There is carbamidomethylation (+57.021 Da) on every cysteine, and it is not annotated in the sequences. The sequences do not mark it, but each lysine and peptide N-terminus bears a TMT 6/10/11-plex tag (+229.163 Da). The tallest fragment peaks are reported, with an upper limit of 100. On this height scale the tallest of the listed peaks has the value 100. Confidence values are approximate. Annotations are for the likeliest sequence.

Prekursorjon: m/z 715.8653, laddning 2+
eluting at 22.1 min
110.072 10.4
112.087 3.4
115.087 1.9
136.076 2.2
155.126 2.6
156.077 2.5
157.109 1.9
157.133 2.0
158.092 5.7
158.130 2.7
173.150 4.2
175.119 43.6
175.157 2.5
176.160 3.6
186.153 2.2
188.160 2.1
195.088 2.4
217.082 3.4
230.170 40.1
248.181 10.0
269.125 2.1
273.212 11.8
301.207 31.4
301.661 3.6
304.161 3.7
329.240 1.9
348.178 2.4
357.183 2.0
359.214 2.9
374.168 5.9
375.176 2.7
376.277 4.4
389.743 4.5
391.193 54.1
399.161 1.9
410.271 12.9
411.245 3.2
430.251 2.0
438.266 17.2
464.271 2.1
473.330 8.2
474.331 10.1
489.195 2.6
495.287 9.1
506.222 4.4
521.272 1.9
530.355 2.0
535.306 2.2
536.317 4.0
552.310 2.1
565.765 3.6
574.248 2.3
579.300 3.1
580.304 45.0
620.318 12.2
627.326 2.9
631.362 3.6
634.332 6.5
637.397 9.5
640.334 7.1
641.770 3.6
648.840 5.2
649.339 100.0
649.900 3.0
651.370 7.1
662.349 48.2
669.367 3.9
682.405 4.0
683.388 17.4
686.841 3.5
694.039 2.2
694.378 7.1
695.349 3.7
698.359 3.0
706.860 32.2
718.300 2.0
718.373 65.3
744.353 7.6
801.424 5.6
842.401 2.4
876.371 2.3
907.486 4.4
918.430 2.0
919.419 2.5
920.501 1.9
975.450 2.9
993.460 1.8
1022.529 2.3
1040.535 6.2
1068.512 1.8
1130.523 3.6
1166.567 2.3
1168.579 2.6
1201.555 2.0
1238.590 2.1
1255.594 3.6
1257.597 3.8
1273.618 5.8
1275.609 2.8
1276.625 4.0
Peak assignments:
y1	175.12
y2	304.16
y3	391.19
y4	506.22
y6	718.37
y8	993.46
y9	1130.52
y9²⁺	565.77
b1	301.21
b2	438.27
b3	495.29
b7	1040.54
y1-H2O	157.11
y1-NH3	158.09
y3-NH3	374.17
y4-NH3	489.20
y7-H2O	918.43
y7-NH3	919.42
y8-H2O	975.45
b4-H2O	695.35
b7-H2O	1022.53
b9-H2O	1238.59
a1	273.21
a2	410.27
p-H2O²⁺	706.86
int(HG)	195.09
int(SE)	217.08
Imm-H	110.07
Imm-R-NH3	112.09
intact tag	230.17
Assignment: AHGW[+31.9898]IVDSER - 0.90
PTMs: dioxidation on W4; Precursor mass error: +0.5 ppm; Explained intensity: 46%; Bond coverage: 8 of 9; Neutral mass: 1429.716 Da; Stretches of unproven order: I5-V6

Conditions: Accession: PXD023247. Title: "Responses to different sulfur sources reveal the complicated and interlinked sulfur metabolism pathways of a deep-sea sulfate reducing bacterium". The sample originates from Oceanidesulfovibrio marinus. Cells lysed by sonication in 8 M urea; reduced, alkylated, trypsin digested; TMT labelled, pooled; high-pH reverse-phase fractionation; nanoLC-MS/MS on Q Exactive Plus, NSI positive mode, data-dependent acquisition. Sample conditions: run type: fraction series; strain: CS1; material: cells. enzyme=trypsin. Instrument = Q Exactive Plus; fragmentation = HCD.